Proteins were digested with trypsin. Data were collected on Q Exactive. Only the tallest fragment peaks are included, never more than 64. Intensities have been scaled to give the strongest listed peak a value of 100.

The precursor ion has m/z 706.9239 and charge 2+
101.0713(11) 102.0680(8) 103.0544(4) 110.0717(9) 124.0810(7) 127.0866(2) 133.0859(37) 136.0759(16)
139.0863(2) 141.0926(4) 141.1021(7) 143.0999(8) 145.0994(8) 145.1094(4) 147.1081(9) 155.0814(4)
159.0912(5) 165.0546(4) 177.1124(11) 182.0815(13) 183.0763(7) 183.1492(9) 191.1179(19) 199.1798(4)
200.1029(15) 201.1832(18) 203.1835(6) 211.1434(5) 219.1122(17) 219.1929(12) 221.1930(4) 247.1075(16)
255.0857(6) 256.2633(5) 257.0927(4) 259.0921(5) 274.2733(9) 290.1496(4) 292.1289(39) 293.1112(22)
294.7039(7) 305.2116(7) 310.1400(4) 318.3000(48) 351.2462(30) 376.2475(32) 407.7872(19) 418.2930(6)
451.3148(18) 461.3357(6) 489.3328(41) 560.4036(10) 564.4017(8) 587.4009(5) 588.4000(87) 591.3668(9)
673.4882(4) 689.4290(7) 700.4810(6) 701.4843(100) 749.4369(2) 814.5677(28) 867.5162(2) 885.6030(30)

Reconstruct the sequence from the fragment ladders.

The neutral mass of the precursor (m/z 706.9239, 2+) is 1411.833 Da.

From a start of one proton (1.007), the b ions read from the N-terminal end:
b1 376.2475: +375.2402 = A with the terminal +304.21
b2 489.3328: +113.0853 = L/I
b3 588.4000: +99.0672 = V
b4 701.4843: +113.0843 = L/I
b5 814.5677: +113.0834 = L/I
b6 885.6030: +71.0353 = A
Gap between the last b ion and the whole peptide (MH+, less water): 509.23 = a gap of unknown composition

Combined: [iTRAQ8plex]-ALVLLA[gap 509.23]. These steps give only the mass of each gap. Mass does not tell L from I, so L stands for either.

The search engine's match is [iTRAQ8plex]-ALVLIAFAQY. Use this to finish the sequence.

Gap 509.23 -> FAQY (509.227)
Peptide mass: 1411.838 Da (calculated).

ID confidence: very strong
Assigned peaks:
mz,ion
182.0815,y1
310.1400,y2
376.2475,b1
489.3328,b2
588.4000,b3
701.4843,b4
814.5677,b5
885.6030,b6
292.1289,y2-H2O
293.1112,y2-NH3
461.3357,a2
560.4036,a3
673.4882,a4
191.1179,int. AF-CO
200.1029,int. AQ
219.1122,int. AF
290.1496,int. AFA
101.0713,imm Q
136.0759,imm Y
305.2116,whole tag